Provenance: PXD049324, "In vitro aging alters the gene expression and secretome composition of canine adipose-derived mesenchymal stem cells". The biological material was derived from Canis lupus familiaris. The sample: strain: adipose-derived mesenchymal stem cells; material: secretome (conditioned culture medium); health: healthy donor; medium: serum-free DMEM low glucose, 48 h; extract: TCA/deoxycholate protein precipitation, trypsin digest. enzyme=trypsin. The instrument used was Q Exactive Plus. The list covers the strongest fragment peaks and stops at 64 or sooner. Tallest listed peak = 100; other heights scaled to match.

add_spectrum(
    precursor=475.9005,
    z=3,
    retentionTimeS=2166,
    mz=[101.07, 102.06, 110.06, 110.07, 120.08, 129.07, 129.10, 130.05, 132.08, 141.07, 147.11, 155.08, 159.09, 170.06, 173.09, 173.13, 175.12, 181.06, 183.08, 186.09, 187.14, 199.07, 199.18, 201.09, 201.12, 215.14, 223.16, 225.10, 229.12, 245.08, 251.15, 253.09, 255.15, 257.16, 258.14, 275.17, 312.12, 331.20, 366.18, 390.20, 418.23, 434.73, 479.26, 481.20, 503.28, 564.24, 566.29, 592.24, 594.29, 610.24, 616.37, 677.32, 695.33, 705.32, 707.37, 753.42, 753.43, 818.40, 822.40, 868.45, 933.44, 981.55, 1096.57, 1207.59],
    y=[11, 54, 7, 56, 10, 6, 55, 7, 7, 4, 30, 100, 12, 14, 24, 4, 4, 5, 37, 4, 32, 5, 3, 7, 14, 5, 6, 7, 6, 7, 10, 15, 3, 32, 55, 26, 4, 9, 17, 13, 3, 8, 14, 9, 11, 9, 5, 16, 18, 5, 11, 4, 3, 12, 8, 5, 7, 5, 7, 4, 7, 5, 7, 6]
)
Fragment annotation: 101.07 [Imm-Q], 102.06 [a1], 110.07 [Imm-H], 129.10 [y1-H2O], 147.11 [y1], 173.09 [a2], 183.08 [b2-H2O], 201.09 [b2], 257.16 [y2-H2O], 258.14 [y2-NH3], 275.17 [y2], 312.12 [b3-H2O], 366.18 [internal-LDH], 390.20 [y3], 434.73 [y7++], 479.26 [internal-LDHL], 481.20 [internal-DLDH], 503.28 [y4], 616.37 [y5], 753.42 [y6], 868.45 [y7], 1096.57 [y9], 1207.59 [y10-H2O]
Call: EAEDLDHLIDQK - confident, 99%
Mods: none
Share of listed intensity explained: 54%
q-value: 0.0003
Precursor neutral mass: 1424.680 Da
Order taken from the database: E1-A2, D4-L5